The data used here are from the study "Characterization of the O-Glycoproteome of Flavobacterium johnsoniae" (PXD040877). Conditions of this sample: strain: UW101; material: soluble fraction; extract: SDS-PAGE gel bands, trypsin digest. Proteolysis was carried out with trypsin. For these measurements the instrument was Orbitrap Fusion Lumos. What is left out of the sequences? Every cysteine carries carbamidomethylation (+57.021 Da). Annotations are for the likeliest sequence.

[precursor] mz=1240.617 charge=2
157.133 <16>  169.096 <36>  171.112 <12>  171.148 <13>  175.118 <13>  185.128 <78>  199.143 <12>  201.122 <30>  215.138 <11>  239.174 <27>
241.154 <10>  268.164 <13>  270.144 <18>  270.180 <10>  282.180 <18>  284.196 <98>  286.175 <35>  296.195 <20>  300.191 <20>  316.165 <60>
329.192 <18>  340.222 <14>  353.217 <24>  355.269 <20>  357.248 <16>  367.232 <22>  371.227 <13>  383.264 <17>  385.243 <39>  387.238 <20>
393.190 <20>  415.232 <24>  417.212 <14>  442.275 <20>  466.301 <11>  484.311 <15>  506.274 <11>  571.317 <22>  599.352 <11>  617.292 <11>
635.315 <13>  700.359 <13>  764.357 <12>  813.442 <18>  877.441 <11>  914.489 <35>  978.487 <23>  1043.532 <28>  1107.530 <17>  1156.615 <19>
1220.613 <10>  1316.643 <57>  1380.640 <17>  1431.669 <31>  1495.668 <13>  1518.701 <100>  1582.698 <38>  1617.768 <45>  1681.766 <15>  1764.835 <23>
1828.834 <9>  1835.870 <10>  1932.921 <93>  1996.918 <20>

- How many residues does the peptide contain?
  22 residues.

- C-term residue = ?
  Residue: arginine (R).

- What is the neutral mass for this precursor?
  The calculation (m/z − 1.00728) × 2 returns 2479.219 Da.

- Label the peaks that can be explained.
  1518.70 is y13-CH4SO; 284.20 is b3; 1932.92 is y17-CH4SO; 185.13 is b2; 316.17 is int. PAF; 1316.64 is y11-CH4SO; 1617.77 is y14-CH4SO; 1582.70 is y13; 914.49 is y8-CH4SO; 1431.67 is y12-CH4SO; 1043.53 is y9-CH4SO; 415.23 is int. PAFV; 978.49 is y8; 1764.84 is y15-CH4SO; 571.32 is y5-CH4SO; 442.28 is y4-CH4SO; 393.19 is y3; 300.19 is int. VVT; 355.27 is a4; 1996.92 is y17; 1156.62 is y10-CH4SO; 282.18 is int. VVT-H2O; 329.19 is y3-CH4SO; 270.14 is int. TPA; 813.44 is y7-CH4SO; 1107.53 is y9; 1380.64 is y11; 383.26 is b4; 157.13 is a2; 484.31 is b5; 1681.77 is y14; 417.21 is int. TPAF; 1495.67 is y12; 700.36 is y6-CH4SO; 175.12 is y1; 371.23 is int. AVVT; 635.32 is y5; 764.36 is y6; 506.27 is y4; 466.30 is b5-H2O; 877.44 is y7; 617.29 is int. PAFVSD; 270.18 is int. AVV; 1220.61 is y10; 1835.87 is y16-CH4SO; 1828.83 is y15

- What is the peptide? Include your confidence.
  1. LAVVTPAFVSDCLETLEEIAM(ox)R - very strong

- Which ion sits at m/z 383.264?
  m/z 383.264 is labelled b4, which refers to the first 4 residues (LAVV), charge 1+.